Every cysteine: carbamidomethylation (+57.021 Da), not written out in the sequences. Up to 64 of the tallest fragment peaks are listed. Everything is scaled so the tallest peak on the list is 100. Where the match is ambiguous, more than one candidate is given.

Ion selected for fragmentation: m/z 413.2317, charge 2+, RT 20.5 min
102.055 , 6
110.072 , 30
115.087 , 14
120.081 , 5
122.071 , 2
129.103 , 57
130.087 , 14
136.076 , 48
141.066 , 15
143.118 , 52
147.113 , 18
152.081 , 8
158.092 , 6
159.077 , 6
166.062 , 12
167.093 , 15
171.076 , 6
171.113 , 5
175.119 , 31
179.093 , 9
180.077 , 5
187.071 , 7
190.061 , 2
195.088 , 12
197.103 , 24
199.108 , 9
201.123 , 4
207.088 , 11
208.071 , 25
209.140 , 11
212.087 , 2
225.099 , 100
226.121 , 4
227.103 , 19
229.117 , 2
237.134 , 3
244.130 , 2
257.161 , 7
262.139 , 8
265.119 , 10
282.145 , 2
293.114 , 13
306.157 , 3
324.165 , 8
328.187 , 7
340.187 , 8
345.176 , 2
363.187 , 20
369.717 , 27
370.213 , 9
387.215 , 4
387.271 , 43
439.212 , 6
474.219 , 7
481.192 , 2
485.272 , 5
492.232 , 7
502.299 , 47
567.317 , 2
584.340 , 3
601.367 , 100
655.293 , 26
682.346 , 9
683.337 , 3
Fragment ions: b2 = 225.099; y5 = 601.367; y4 = 502.299; y3 = 387.271; y1 = 175.119; H immonium = 110.072; y6++ = 369.717; a2 = 197.103; b2-H2O = 207.088; internal-HV-CO = 209.140; b3 = 324.165; y2-NH3 = 257.161; internal-VDL = 328.187; y1-NH3 = 158.092; y4-NH3 = 485.272; internal-DL-CO = 201.123; internal-HV = 237.134; y5-NH3 = 584.340; b3-H2O = 306.157; internal-DL = 229.117
Interpretation: SHVDLVR
Estimated confidence: 0.99
Other possibilities: none
Chemical formula: C35H60N12O11; Calculated mass: 824.4505 Da; Precursor error: -1.9 ppm; Bond coverage: 5 of 6; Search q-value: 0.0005; Organism: Clostridioides difficile; Order not shown by the fragments: L5-V6

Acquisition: organism=Clostridioides difficile 630. Protease used: trypsin. Note that the data were acquired on Q Exactive HF with HCD fragmentation.